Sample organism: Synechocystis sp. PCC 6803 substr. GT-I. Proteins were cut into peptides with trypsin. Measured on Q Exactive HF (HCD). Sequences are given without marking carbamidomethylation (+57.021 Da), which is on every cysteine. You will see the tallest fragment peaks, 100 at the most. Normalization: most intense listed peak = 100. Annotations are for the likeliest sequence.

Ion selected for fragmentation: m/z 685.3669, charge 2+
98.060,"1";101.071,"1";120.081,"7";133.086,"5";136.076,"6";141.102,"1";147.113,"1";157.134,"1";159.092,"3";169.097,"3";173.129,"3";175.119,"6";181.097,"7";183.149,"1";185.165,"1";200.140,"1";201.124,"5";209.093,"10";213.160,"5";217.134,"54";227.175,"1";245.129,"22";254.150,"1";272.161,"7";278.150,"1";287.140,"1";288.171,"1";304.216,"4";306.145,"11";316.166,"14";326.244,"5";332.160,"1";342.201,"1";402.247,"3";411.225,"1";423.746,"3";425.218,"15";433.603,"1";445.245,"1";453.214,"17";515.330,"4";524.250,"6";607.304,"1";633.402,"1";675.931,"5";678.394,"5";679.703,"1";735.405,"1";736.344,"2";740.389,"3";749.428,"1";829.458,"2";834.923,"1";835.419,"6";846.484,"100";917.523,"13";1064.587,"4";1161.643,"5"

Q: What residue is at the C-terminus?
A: R, arginine.

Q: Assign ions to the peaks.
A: [(175.119, "y1"), (402.247, "y3"), (515.330, "y4"), (678.394, "y5"), (749.428, "y6"), (846.484, "y7"), (423.746, "y7^2+"), (917.523, "y8"), (1064.587, "y9"), (1161.643, "y10"), (209.093, "b2"), (306.145, "b3"), (453.214, "b4"), (524.250, "b5"), (829.458, "y7-NH3"), (181.097, "a2"), (278.150, "a3"), (425.218, "a4"), (141.102, "int AP-CO"), (169.097, "int AP"), (217.134, "int PF-CO"), (245.129, "int PF"), (316.166, "int PFA"), (332.160, "int PAY"), (445.245, "int PAYL"), (101.071, "imm(Q)"), (120.081, "imm(F)"), (136.076, "imm(Y)")]

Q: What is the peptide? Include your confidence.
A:
- [-17.0265]-QPPFAPAYLNLR (confidence 99%)

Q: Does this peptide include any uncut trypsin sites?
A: None.

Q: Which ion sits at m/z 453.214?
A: The ion b4 accounts for m/z 453.214: the first 4 residues (QPPF), charge 1+.